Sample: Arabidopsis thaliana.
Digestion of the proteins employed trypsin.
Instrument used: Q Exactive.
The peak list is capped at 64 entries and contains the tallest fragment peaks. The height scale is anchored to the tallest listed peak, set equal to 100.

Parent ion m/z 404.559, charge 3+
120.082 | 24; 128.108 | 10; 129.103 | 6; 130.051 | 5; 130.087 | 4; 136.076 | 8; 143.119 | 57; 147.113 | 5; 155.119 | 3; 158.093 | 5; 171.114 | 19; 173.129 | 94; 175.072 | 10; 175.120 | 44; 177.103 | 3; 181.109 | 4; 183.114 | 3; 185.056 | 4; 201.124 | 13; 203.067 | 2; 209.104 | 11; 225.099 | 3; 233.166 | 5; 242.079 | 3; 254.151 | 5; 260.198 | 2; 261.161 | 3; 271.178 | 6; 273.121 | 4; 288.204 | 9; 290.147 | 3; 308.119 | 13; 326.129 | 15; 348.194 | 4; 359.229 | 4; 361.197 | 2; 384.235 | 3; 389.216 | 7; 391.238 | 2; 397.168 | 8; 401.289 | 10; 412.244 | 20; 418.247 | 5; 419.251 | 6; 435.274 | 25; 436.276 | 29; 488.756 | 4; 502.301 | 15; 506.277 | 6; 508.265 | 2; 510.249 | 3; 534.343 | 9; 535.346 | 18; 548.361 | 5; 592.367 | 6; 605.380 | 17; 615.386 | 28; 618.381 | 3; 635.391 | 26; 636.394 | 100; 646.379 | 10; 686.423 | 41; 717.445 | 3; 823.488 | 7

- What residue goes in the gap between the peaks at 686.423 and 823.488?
  The peaks are 137.065 apart, matching histidine (H) with residue mass 137.059.

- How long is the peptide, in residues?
  The peptide has 11 residues.

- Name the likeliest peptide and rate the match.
  1. SIGMHALLVDR, probability 0.99

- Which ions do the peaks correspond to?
  173.13 is a2 | 175.12 is y1 | 686.42 is y6 | 615.39 is y5 | 435.27 is internal-HALL | 412.24 is y7^2+ | 326.13 is internal-GMH | 502.30 is y4 | 201.12 is b2 | 397.17 is internal-GMHA | 389.22 is y3 | 823.49 is y7 | 506.28 is y9^2+ | 158.09 is y1-NH3 | 273.12 is y2-NH3 | 183.11 is b2-H2O | 290.15 is y2

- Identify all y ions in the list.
  y1, y2, y3, y4, y5, y6, y7 and y9.

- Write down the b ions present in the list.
  b2.

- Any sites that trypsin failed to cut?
  No missed sites.